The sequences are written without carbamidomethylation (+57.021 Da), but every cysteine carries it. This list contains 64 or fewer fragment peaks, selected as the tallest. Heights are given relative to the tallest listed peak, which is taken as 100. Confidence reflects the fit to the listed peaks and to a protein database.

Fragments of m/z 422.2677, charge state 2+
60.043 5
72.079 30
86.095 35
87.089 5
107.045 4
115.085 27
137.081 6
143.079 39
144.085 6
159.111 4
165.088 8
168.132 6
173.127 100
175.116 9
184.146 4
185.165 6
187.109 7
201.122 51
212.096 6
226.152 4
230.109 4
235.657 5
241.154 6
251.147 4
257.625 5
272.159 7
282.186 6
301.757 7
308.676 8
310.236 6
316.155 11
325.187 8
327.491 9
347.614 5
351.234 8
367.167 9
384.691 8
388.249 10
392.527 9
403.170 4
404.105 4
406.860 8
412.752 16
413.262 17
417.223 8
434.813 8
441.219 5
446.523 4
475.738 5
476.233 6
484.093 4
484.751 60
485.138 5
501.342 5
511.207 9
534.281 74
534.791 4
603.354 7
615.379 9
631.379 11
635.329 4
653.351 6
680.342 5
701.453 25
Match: AASLLQIK
Certainty: highly likely
Elemental formula: C38H70N10O11
Calculated monoisotopic mass: 842.5226 Da
Explained intensity: 23%
Backbone bonds with an ion: 4 of 7
Protein: protein disulfide-isomerase (L484_026206, W9R659)
Residues whose order the peaks leave open: Q6-K8
What each peak is: Imm-S (60.043) | Imm-L/I (86.095) | a2 (115.085) | b2 (143.079) | b3 (230.109) | int(ASL) (272.159) | b4-H2O (325.187) | y6++ (351.234) | y3 (388.249) | precursor-H2O++ (413.262) | y4 (501.342) | y6 (701.453)

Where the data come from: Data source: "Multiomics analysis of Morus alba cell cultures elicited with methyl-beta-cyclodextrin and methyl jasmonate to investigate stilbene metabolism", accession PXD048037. This one is from Morus alba. Experimental condition: material: suspension culture cells; extract: total protein, phenol extraction, tryptic digest; time: 72 h. Enzyme: trypsin. Spectra from 6550 iFunnel Q-TOF LC/MS, fragmentation method CID.